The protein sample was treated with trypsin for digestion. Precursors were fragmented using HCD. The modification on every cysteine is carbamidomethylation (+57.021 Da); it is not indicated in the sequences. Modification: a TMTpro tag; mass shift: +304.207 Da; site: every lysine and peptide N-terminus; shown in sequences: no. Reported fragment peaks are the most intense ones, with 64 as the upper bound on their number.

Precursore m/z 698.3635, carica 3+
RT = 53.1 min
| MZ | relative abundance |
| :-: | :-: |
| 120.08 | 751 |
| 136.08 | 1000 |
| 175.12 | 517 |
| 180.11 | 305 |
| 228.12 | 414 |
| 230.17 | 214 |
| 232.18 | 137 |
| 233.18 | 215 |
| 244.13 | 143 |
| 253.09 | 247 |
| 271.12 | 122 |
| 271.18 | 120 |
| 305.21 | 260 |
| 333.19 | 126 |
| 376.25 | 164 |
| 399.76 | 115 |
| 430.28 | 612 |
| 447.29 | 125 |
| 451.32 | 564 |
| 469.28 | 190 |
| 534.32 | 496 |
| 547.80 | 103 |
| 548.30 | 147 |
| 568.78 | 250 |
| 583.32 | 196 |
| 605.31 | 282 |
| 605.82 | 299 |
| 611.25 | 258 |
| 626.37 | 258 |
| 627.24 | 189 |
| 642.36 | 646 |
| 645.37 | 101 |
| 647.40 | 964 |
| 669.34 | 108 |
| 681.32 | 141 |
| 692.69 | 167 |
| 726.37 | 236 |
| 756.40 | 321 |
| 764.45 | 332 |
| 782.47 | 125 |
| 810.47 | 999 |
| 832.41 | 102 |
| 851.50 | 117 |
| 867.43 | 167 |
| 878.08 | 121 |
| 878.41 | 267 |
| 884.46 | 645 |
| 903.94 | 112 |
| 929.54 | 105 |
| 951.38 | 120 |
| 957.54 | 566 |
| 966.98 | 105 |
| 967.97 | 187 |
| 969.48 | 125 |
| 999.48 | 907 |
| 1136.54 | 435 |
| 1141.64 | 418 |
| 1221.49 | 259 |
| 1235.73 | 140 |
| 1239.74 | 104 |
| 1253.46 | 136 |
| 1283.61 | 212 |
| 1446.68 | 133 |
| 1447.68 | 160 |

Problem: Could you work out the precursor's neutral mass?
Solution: (m/z − 1.00728) × 3 = 2092.069 Da.

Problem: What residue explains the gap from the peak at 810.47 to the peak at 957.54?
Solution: The gap comes to 147.07. The residue that fits is phenylalanine (F), residue mass 147.07.

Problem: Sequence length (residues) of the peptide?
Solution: The peptide is 16 residues long.

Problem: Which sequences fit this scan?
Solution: {"AASIYFHDQNPDAALR": "99%"}

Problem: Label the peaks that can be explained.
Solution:
- F immonium, 120.08
- Y immonium, 136.08
- y(1), 175.12
- int HD, 253.09
- y(2)-NH3, 271.18
- whole tag, 305.21
- b(1), 376.25
- y(4), 430.28
- b(2), 447.29
- b(3), 534.32
- b(7)++, 547.80
- y(10)++, 568.78
- b(8)++, 605.31
- b(8)++ isotope, 605.82
- y(6), 642.36
- b(4), 647.40
- b(9)++, 669.34
- prec-NH3+++, 692.69
- b(10)++, 726.37
- y(7), 756.40
- a(5), 782.47
- b(5), 810.47
- b(12)++, 832.41
- y(8)-NH3, 867.43
- y(8), 884.46
- a(6), 929.54
- b(6), 957.54
- y(9), 999.48
- y(10), 1136.54
- y(11), 1283.61
- y(12), 1446.68
- y(12) isotope, 1447.68

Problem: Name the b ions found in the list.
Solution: b1, b2, b3, b4, b5, b6, b7, b8, b9, b10 and b12.

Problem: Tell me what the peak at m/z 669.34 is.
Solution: Ion b(9)++ is the peak at m/z 669.34: the first 9 residues (AASIYFHDQ), charge 2+.